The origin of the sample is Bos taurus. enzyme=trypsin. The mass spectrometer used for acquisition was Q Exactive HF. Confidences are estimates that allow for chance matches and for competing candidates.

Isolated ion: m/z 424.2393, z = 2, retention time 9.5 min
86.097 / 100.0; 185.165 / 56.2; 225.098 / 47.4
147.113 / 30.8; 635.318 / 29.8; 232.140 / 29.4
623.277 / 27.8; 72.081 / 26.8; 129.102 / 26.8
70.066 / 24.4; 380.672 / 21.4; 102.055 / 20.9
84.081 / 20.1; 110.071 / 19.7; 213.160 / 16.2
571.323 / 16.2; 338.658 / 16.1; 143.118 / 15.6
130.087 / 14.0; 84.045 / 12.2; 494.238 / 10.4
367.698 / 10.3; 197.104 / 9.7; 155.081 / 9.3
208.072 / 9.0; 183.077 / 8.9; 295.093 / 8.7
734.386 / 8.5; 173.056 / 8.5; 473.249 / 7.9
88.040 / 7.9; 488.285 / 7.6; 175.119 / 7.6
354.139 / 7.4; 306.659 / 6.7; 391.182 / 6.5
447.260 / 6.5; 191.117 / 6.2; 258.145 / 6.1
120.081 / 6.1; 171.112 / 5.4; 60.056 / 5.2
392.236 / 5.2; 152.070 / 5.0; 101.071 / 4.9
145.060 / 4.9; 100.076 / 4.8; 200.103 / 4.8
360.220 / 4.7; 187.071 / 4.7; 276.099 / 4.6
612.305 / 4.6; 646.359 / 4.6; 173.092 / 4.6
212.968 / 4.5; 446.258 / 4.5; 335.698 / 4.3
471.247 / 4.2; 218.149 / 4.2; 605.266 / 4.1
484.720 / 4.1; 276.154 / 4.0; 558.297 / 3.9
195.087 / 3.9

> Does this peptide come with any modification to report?
Yes. Modification(s): oxidation on M3.

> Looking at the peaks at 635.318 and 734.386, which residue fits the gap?
Observed 99.068, residue mass 99.068, matched to valine (V).

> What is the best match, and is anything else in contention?
IVM[+15.9949]QAAAK
Reliability: confident

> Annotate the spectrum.
imm. L/I	86.097
a2	185.165
y1	147.113
y6	635.318
imm. V	72.081
y1-H2O	129.102
imm. K-NH3	84.081
b2	213.160
y6-CH4SO	571.323
y1-NH3	130.087
imm. Q-NH3	84.045
y7 2+	367.698
y7	734.386
y5	488.285
imm. Q	101.071
y4	360.220
y7-CH4SO 2+	335.698
y2	218.149

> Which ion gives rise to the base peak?
The ion imm. L/I gives the peak at m/z 86.097; it corresponds to the immonium ion of leucine or isoleucine.